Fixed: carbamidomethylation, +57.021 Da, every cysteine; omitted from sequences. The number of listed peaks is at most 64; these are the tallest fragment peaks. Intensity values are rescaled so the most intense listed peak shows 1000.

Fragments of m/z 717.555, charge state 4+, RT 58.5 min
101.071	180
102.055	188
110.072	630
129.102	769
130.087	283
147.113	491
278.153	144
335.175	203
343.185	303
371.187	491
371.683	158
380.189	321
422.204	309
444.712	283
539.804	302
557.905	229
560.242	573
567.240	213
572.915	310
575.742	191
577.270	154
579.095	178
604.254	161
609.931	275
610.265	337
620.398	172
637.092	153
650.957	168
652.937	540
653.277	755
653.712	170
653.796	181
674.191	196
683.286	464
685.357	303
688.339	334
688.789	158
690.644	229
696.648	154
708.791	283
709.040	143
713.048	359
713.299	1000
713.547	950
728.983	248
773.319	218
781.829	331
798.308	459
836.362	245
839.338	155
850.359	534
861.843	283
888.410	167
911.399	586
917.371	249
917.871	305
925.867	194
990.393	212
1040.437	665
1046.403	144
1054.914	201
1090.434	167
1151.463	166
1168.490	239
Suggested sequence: SNRSDKAEEQCQEHQELDCTSGMK, firm, 99%
Chemical formula: C110H179N37O47S3; Intensity explained: 81%; Backbone bonds with an ion: 17 of 23; Protein match: A-kinase anchor protein 4 (AKAP4, Q5JQC9); Organism: Homo sapiens; Residues whose order the peaks leave open: S1-D5, Q12-E13, C19-T20
Assignments:
147.113 y1
278.153 y2
335.175 y3
422.204 y4
683.286 y6
798.308 y7
911.399 y8
1040.437 y9
1168.490 y10
861.843 y14^2
925.867 y15^2
990.393 y16^2
1054.914 y17^2
1090.434 y18^2
560.242 b5
688.339 b6
380.189 b7^2
888.410 b8
444.712 b8^2
653.277 b11^2
781.829 b13^2
850.359 b14^2
567.240 b14^3
609.931 b15^3
652.937 b16^3
690.644 b17^3
728.983 b18^3
129.102 y1-18
130.087 y1-17
1151.463 y10-17
575.742 y10-18^2
917.371 y15-17^2
1046.403 y17-17^2
371.187 b7-18^2
371.683 b7-17^2
708.791 b12-17^2
773.319 b13-17^2
713.048 p-18^4
713.299 p-17^4
101.071 immonium Q
102.055 immonium E
110.072 immonium H
610.265 b15^3 M+1
713.547 p-17^4 M+1
917.871 y15-17^2 M+1

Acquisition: Organism: Homo sapiens. Sample conditions: material: ejaculated spermatozoa. Ion dissociation was performed by HCD.